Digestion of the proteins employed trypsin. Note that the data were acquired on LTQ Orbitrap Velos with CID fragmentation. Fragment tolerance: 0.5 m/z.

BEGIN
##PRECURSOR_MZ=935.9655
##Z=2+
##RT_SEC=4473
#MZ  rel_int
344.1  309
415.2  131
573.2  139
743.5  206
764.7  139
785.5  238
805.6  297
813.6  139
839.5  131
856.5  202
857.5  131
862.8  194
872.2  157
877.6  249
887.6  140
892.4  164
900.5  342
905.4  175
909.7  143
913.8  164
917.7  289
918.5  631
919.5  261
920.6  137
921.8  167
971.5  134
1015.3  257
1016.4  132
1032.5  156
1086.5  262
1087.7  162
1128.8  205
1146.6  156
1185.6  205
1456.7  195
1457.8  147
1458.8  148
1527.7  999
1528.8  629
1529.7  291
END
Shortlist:
  KDVDDLVDDIKEAAPEV (99%)
Formula: C80H131N19O32; Mass error: -2.3 ppm; Cleavages seen: 11 of 16; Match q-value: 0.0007; Order not fixed by the main ion series: D2-V3, K11-A13, P15-E16
Matched peaks: y(3) = 344.1, y(4) = 415.2, y(7) = 743.5, y(8) = 856.5, y(9) = 971.5, y(10) = 1086.5, y(11) = 1185.6, y(14) = 1528.8, y(16)++ = 872.2, b(5) = 573.2, b(7) = 785.5, b(8) = 900.5, b(9) = 1015.3, b(10) = 1128.8, b(13) = 1456.7, b(14) = 1527.7, b(16)++ = 877.6, y(8)-NH3 = 839.5, y(15)-H2O++ = 805.6, b(14)++ or y(14)++ = 764.7, y(8) 13C = 857.5, b(9) 13C = 1016.4, b(13) 13C = 1457.8, y(14) 13C = 1529.7